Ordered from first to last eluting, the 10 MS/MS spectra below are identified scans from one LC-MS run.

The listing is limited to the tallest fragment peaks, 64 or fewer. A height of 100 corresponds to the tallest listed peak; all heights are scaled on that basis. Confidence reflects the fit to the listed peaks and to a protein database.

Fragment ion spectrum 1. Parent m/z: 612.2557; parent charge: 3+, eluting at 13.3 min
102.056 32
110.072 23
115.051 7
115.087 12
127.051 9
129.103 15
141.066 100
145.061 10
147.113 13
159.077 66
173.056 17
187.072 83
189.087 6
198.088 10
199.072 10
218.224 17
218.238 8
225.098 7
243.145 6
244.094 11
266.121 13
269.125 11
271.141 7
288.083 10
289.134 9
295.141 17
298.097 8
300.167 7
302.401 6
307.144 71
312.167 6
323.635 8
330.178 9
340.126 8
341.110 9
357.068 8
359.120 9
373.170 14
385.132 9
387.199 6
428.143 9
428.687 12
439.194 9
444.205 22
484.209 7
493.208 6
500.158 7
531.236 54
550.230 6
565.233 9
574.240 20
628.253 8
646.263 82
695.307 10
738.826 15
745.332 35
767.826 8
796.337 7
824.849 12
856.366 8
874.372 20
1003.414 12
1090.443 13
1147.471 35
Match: ADGDSK(gg)GSEEVDSHC(cam)K
Probability: 0.99
Runners-up: none close
Interpreted peaks:
imm(E): 102.056
imm(H): 110.072
internal-GS-18: 127.051
y1-18: 129.103
internal-GS: 145.061
y1: 147.113
a2: 159.077
internal-DG: 173.056
b2: 187.072
internal-SH: 225.098
b3: 244.094
y4^2+: 266.121
internal-DGD: 288.083
y2-18: 289.134
internal-HC(cam): 298.097
internal-K(gg)G: 300.167
y2: 307.144
internal-SK(gg)-18: 312.167
y5^2+: 323.635
internal-SK(gg): 330.178
internal-DSH: 340.126
b4-18: 341.110
b4: 359.120
y6^2+: 373.170
internal-SHC(cam): 385.132
internal-SK(gg)G: 387.199
b5-18: 428.143
y7-18^2+: 428.687
internal-VDSH: 439.194
y3: 444.205
y8-18^2+: 493.208
internal-DSHC(cam): 500.158
y4: 531.236
y10-18^2+: 565.233
y10^2+: 574.240
y5-18: 628.253
y5: 646.263
y11^2+: 695.307
y12^2+: 738.826
y6: 745.332
y13^2+: 796.337
y14^2+: 824.849
y7-18: 856.366
y7: 874.372
y8: 1003.414
y10: 1147.471

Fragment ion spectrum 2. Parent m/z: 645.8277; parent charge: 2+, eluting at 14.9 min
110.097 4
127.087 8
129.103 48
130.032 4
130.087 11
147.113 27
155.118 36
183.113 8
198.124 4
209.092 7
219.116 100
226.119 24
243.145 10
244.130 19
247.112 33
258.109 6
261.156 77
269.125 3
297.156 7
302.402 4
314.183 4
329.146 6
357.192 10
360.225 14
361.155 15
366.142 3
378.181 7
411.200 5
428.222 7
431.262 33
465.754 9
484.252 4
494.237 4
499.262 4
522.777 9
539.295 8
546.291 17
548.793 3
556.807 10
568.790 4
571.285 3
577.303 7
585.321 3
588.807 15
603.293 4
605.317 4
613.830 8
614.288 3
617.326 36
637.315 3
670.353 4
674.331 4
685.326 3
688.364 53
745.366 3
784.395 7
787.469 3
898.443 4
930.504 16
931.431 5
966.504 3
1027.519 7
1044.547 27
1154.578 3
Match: M(ox)VNK(gg)AADAVNK
Probability: 0.99
Runners-up: none close
Interpreted peaks:
y1-18: 129.103
y1-17: 130.087
y1: 147.113
b2-64: 183.113
a2: 219.116
y2-18: 243.145
y2-17: 244.130
b2: 247.112
internal-AAD: 258.109
y2: 261.156
b3-64: 297.156
internal-K(gg)A: 314.183
internal-AADA: 329.146
internal-NK(gg): 357.192
y3: 360.225
b3: 361.155
y4: 431.262
y8^2+: 465.754
internal-NK(gg)AA: 499.262
y9^2+: 522.777
b4-64: 539.295
y5: 546.291
b4: 603.293
precursor-64^2+: 613.830
y6: 617.326
precursor-17^2+: 637.315
y7-18: 670.353
b5: 674.331
y7: 688.364
b6: 745.366
y8: 930.504
b8: 931.431
b9-64: 966.504
y9-17: 1027.519
y9: 1044.547

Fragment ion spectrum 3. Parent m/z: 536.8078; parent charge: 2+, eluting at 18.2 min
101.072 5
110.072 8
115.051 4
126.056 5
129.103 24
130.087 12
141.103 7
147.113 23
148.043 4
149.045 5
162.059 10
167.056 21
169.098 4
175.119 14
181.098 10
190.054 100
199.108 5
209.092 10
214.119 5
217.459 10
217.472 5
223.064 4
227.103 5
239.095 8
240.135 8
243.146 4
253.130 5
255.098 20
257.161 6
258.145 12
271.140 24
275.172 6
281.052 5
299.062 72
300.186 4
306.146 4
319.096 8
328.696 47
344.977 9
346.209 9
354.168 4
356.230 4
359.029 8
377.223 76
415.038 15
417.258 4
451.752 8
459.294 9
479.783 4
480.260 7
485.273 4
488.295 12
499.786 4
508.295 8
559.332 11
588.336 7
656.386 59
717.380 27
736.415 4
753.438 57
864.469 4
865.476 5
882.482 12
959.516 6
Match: LK(gg)EELAQK
Probability: 0.90
Runners-up: none close
Interpreted peaks:
imm(Q): 101.072
y1-18: 129.103
y1-17: 130.087
y1: 147.113
y2-18: 257.161
y2-17: 258.145
y2: 275.172
y3: 346.209
b2: 356.230
y4: 459.294
y7^2+: 480.260
b3: 485.273
y5: 588.336
y6: 717.380
y7: 959.516

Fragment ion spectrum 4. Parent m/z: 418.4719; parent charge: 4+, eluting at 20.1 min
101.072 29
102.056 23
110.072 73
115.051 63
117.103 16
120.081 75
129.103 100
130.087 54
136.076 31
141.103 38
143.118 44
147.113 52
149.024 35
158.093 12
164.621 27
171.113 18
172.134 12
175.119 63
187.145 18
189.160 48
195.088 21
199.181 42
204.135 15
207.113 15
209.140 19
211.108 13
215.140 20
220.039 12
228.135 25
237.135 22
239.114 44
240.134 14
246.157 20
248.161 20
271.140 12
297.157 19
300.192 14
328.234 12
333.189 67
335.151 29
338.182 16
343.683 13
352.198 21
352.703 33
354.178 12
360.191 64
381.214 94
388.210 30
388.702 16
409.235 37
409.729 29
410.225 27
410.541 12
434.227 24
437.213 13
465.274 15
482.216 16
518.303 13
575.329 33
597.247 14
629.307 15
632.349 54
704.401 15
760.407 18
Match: ILTHVAEM(ox)QGK(gg)SAR
Probability: 0.99
Runners-up: none close
Interpreted peaks:
imm(Q): 101.072
imm(E): 102.056
imm(H): 110.072
y1-17: 158.093
y1: 175.119
a2: 199.181
y2: 246.157
y3: 333.189
internal-THV: 338.182
internal-LTH: 352.198
internal-HVAE: 437.213
y4: 575.329
y5: 632.349
y6: 760.407

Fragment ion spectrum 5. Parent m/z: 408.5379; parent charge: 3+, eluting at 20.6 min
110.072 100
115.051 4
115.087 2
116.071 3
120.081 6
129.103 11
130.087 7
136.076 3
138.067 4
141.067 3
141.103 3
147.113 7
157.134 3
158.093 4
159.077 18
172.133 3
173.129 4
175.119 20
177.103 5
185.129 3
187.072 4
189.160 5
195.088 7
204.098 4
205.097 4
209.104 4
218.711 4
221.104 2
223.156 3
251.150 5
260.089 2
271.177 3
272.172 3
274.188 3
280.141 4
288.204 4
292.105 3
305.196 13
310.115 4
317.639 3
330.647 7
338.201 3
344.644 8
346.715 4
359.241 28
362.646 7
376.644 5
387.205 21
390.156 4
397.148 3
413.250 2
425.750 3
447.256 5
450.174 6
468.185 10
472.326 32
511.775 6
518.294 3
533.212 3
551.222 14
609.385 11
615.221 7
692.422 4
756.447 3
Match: HGDSAM(ox)HLALR
Probability: 0.99
Runners-up: none close
Interpreted peaks:
imm(H): 110.072
internal-SA-18: 141.067
internal-LA-28: 157.134
y1-17: 158.093
internal-SA: 159.077
y1: 175.119
internal-LA: 185.129
b2: 195.088
internal-HL-28: 223.156
internal-HL: 251.150
internal-GDS: 260.089
y2-17: 271.177
y2: 288.204
b3-18: 292.105
y5^2+: 305.196
b3: 310.115
y3: 359.241
b7^2+: 376.644
precursor-64^3+: 387.205
b4: 397.148
b5-18: 450.174
b5: 468.185
y4: 472.326
b6-64: 551.222
y5: 609.385
b6: 615.221
y6-64: 692.422

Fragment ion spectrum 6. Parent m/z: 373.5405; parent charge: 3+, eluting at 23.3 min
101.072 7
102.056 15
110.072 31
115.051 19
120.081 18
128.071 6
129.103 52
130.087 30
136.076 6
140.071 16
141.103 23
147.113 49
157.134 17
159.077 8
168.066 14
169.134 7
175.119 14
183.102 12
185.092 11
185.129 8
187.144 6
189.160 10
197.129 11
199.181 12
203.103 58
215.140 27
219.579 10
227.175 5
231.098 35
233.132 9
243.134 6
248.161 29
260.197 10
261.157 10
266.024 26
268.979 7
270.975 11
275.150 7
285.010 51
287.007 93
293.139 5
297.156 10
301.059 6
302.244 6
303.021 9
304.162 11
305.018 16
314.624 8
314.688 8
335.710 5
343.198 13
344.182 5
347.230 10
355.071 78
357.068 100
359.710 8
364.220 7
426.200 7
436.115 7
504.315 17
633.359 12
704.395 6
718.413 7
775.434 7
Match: TELADK(gg)VTK
Probability: 0.99
Runners-up: none close
Interpreted peaks:
imm(E): 102.056
y1-18: 129.103
y1-17: 130.087
y1: 147.113
a2: 203.103
b2: 231.098
y2: 248.161
b3: 344.182
y3: 347.230
y5: 704.395
y6: 775.434

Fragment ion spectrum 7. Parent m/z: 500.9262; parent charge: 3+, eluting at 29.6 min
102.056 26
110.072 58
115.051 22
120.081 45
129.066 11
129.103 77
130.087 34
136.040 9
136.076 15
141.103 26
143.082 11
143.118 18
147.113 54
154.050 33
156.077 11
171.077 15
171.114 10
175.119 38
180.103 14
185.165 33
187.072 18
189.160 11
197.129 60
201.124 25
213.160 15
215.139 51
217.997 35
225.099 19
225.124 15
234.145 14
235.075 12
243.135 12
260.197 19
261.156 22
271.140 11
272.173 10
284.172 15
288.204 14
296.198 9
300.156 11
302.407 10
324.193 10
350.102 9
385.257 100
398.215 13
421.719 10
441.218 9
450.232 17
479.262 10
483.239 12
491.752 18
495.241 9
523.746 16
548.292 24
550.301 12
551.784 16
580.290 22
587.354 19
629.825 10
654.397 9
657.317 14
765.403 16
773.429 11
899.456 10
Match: ELVLM(ox)K(gg)C(cam)VNHK
Probability: 0.99
Runners-up: none close
Interpreted peaks:
a1: 102.056
imm(H): 110.072
y1-18: 129.103
y1-17: 130.087
y1: 147.113
a2: 215.139
b2-18: 225.124
b2: 243.135
y2: 284.172
b3-18: 324.193
y3: 398.215
y6^2+: 450.232
y7-64^2+: 491.752
y7^2+: 523.746
y8-64^2+: 548.292
y8^2+: 580.290
y9^2+: 629.825
y5: 657.317
y6: 899.456

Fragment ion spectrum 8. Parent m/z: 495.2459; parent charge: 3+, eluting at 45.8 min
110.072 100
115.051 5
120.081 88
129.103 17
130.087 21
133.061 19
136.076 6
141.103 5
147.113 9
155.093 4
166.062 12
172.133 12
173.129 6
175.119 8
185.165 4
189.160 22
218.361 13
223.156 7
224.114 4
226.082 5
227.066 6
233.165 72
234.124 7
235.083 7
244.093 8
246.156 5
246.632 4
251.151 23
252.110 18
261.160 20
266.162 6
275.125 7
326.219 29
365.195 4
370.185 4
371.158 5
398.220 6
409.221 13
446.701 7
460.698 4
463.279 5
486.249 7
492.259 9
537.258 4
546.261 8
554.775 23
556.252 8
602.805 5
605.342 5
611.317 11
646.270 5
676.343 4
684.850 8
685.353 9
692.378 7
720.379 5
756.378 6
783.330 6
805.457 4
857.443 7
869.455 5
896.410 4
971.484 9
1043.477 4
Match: DQEK(gg)LSLM(ox)YAR
Probability: 0.90
Runners-up: none close
Interpreted peaks:
imm(Y): 136.076
y1: 175.119
b2-18: 226.082
b2-17: 227.066
b2: 244.093
y2: 246.156
y3: 409.221
y4-64: 492.259
y4: 556.252
y5-64: 605.342
y10-17^2+: 676.343
y10^2+: 684.850
y10^2+ isotope: 685.353
y6-64: 692.378
y6: 756.378
y7-64: 805.457
y7: 869.455

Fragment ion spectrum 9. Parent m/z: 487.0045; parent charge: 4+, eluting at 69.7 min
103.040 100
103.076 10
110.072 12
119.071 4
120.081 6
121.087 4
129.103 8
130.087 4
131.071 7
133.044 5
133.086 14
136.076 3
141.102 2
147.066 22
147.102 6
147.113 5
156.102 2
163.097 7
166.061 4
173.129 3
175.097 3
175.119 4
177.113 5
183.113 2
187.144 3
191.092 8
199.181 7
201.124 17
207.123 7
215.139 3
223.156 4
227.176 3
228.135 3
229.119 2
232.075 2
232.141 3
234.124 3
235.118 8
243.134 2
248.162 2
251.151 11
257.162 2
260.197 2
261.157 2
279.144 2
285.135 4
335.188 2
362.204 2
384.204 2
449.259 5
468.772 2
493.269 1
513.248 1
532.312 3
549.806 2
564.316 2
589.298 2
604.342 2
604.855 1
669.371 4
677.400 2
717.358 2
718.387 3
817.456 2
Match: DIFHVATLAC(cam)VNK(gg)TNK
Probability: 0.99
Runners-up: none close
Interpreted peaks:
imm(H): 110.072
imm(F): 120.081
y1-18: 129.103
y1-17: 130.087
imm(C(cam)): 133.044
y1: 147.113
a2: 201.124
b2: 229.119
y2: 261.157
y3: 362.204
b4: 513.248
y4: 604.342
y5: 718.387
y6: 817.456

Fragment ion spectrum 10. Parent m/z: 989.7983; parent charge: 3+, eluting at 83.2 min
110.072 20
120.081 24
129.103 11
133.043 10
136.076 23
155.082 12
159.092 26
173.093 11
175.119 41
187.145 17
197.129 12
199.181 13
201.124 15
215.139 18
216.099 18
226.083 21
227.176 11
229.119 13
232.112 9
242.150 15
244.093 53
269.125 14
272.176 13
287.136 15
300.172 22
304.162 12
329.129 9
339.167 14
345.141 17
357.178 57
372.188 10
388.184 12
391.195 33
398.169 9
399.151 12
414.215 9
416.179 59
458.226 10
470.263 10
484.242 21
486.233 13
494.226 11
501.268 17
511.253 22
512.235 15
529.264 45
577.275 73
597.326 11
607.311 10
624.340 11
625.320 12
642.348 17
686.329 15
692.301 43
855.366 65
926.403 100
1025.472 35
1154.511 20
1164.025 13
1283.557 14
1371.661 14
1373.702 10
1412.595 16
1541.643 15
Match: ATNELIWLNEK(gg)EEEEVAYDWSER
Probability: 0.99
Runners-up: none close
Interpreted peaks:
imm(Y): 136.076
b2-18: 155.082
imm(W): 159.092
b2: 173.093
y1: 175.119
internal-LI-28: 199.181
internal-EV-28: 201.124
internal-TN: 216.099
internal-NE-18: 226.083
internal-LI: 227.176
internal-EV: 229.119
internal-NE: 244.093
b3-18: 269.125
internal-IW-28: 272.176
b3: 287.136
internal-IW: 300.172
y2: 304.162
internal-NEL-18: 339.167
internal-TNE: 345.141
internal-NEL: 357.178
internal-EK(gg): 372.188
a4: 388.184
y3: 391.195
b4-18: 398.169
b4-17: 399.151
internal-WLN: 414.215
b4: 416.179
internal-TNEL: 458.226
internal-NELI: 470.263
internal-NEK(gg): 486.233
a5: 501.268
b5-18: 511.253
b5-17: 512.235
b5: 529.264
y4: 577.275
b6-18: 624.340
b6-17: 625.320
b6: 642.348
y5: 692.301
y6: 855.366
y7: 926.403
y8: 1025.472
y9: 1154.511
y10: 1283.557
y11: 1412.595
y12: 1541.643

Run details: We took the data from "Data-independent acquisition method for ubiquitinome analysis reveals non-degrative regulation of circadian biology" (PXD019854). Organism(s): Homo sapiens. Lysis in SDC buffer, reduction/alkylation, trypsin/LysC digestion; basic reversed-phase fractionation into 96 fractions concatenated into pools; K-ε-GG antibody diGly enrichment; nanoLC (50 cm C18) on Q Exactive HF-X, DDA Top12 HCD for library. The sample: strain: U2OS; material: cells; treatment: MG132 (proteasome inhibitor); dose: 10 µM; time: 4 h; medium: DMEM with 10% fetal bovine serum; extract: diGly (K-ε-GG) antibody enrichment; fraction: pool P2. Protein cleavage by trypsin. MS/MS fragmentation: HCD.